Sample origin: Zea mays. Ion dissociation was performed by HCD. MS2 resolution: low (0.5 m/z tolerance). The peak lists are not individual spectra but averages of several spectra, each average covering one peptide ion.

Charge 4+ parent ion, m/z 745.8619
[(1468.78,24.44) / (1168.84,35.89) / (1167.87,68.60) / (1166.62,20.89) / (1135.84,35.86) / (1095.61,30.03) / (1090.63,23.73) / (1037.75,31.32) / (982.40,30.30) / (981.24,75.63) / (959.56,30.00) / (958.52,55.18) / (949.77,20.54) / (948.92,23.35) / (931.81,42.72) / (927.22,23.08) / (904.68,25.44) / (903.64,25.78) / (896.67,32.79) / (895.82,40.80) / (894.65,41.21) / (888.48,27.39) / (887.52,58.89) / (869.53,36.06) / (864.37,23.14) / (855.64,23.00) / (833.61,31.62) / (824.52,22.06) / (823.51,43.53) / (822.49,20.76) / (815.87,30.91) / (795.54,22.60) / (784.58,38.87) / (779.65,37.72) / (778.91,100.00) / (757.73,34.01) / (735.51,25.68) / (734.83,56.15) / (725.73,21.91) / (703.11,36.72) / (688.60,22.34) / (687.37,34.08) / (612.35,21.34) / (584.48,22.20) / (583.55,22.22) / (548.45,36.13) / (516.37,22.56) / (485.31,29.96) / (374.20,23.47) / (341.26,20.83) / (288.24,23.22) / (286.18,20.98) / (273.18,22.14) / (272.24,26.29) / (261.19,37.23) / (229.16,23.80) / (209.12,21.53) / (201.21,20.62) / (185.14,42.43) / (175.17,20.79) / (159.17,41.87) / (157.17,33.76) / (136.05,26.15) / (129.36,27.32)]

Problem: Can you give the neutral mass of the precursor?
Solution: Subtract 1.00728 from the m/z and multiply the result by 4: 2979.418 Da.

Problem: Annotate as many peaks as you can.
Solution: 175.17 [y1], 485.31 [y3], 687.37 [y5], 887.52 [y7], 958.52 [y8], 1095.61 [y9], 548.45 [y9++], 1166.62 [y10], 931.81 [y16++], 981.24 [y17++], 1037.75 [y18++], 1167.87 [y20++], 778.91 [y20+++], 855.64 [y22+++], 903.64 [y24+++], 159.17 [b2], 209.12 [b5++], 157.17 [y1-H2O], 136.05 [Imm-Y], 888.48 [y7 isotope], 959.56 [y8 isotope]

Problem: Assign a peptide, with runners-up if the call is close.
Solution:
#1 TGNSGTEPYIVAHNFILAHATVSDM(+15.99)YR - 0.99

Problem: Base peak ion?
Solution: m/z 778.91 is identified as y20+++, representing the last 20 residues (PYIVAHNFILAHATVSDMYR), charge 3+.

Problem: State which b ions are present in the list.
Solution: b2 and b5.

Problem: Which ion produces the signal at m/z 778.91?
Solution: The identity of the m/z 778.91 peak is y20+++: the last 20 residues (PYIVAHNFILAHATVSDMYR), charge 3+.